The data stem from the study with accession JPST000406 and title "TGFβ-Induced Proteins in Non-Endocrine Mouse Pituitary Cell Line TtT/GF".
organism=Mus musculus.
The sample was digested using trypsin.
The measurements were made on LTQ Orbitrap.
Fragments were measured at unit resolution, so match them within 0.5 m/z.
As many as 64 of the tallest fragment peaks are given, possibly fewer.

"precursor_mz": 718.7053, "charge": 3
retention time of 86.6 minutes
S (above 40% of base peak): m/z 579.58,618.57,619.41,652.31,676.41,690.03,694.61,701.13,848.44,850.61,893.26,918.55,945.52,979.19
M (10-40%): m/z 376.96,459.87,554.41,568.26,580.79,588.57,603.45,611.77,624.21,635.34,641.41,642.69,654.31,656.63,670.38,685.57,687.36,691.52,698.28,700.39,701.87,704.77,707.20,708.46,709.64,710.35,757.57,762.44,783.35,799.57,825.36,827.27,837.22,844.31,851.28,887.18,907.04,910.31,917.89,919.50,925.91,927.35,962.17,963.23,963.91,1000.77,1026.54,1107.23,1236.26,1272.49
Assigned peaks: 918.55 y9, 618.57 b9++, 652.31 y12++, 919.50 y9 isotope, 588.57 y11++, 459.87 y9++, 851.28 b6
Shortlist:
  LWYC[+57.0215]DLQQEPNGITGILK[+6.0201] (prob. 0.55)
  none of these (prob. 0.45)